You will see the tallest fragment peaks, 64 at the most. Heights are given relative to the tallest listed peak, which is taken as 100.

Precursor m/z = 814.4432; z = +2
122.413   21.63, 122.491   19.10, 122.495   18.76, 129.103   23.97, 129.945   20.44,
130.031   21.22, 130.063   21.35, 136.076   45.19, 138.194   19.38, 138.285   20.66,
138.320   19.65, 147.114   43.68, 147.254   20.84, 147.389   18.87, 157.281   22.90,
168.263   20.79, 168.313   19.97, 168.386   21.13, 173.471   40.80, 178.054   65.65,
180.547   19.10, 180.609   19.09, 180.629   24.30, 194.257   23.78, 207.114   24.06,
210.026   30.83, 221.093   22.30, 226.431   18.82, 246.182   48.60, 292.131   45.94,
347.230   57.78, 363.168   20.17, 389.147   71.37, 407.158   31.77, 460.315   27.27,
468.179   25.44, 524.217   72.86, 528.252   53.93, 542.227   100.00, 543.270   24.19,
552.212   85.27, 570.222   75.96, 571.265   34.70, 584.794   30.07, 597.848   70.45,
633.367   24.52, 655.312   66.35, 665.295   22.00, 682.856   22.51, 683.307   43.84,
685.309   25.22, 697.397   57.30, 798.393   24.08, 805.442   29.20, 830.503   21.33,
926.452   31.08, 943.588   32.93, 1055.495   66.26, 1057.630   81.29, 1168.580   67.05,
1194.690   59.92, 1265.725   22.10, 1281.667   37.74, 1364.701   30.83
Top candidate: AYGAAHNLQELLTVK (very strong)
Modifications: none
Calculated mass: 1626.8730 Da
Share of listed intensity explained: 51%
Bonds covered: 13 of 14
Protein match: DNA-directed RNA polymerase subunit beta (rpoB, Q1Q128)
Species: Kuenenia stuttgartiensis
Observed mass: 1626.872 Da
Stretches of unproven order: A1-Y2
Peak assignments: y1-H2O = 129.103, immonium Y = 136.076, y1 = 147.114, a2 = 207.114, int(YG) = 221.093, y2 = 246.182, b3 = 292.131, y3 = 347.230, b4 = 363.168, y4 = 460.315, b10²⁺ = 528.252, a6 = 543.270, b6 = 571.265, b11²⁺ = 584.794, y10²⁺ = 597.848, y11²⁺ = 633.367, b13-H2O²⁺ = 682.856, b7 = 685.309, y13²⁺ = 697.397, b8 = 798.393, parent-H2O²⁺ = 805.442, y7 = 830.503, b9 = 926.452, y8 = 943.588, b10 = 1055.495, y9 = 1057.630, b11 = 1168.580, y10 = 1194.690, y11 = 1265.725, b12 = 1281.667, b13-H2O = 1364.701

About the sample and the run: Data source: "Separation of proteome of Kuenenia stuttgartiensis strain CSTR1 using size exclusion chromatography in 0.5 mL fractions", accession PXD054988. The sample was prepared from Candidatus Kuenenia stuttgartensis. Sample conditions: run type: fraction series; strain: CSTR1; material: cell extract; extract: size exclusion fraction F4 (0.5 mL); fraction: F4. Proteolysis: trypsin. The measurements used Orbitrap Fusion as the mass spectrometer and HCD for fragmentation.